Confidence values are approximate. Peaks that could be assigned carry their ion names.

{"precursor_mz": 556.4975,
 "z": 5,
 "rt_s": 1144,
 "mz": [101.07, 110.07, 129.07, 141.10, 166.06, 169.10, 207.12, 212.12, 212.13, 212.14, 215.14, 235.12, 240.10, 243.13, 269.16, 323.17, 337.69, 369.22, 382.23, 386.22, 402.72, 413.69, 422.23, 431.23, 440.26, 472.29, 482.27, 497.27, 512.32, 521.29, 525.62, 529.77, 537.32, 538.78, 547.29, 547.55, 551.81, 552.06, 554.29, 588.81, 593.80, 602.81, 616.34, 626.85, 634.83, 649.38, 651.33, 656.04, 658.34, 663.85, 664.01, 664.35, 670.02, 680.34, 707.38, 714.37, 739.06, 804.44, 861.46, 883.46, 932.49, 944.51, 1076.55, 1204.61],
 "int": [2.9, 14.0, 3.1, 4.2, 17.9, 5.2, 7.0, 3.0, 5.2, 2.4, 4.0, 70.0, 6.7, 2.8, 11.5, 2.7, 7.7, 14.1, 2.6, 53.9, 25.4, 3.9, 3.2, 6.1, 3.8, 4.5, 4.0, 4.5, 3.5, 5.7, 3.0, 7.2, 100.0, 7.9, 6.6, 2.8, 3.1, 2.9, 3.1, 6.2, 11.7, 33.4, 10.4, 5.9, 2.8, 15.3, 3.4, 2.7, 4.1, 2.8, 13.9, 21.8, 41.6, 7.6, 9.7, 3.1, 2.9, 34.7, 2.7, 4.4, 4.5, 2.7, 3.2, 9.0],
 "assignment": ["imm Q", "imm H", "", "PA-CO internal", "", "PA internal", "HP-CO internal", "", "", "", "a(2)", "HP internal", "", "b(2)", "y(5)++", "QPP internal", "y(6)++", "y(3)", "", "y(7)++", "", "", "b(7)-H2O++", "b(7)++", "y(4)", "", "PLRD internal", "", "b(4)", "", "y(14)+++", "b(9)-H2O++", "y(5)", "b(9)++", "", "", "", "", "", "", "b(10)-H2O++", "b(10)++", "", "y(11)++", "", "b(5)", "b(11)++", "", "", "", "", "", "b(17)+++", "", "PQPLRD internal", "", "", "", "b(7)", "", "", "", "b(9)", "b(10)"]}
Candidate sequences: {"ELIRHPDSQQPPQPLRDPHPAPPR": "very high"}
Explained intensity: 68%
Species: Homo sapiens
Measured neutral mass: 2777.451 Da
Order not fixed by the main ion series: E1-L2, I3-R4, P6-D7, S8-Q9, P12-Q13, P14-D17, P22-R24

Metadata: In terms of species, the sample is from Homo sapiens. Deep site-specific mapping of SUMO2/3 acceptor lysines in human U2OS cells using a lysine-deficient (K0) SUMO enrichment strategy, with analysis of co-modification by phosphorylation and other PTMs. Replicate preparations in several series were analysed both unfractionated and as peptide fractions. Sample details: strain: U2OS; material: cells; method: Q Exactive HF; fraction: F5. Proteins were digested with trypsin. The peptide ions were fragmented by HCD.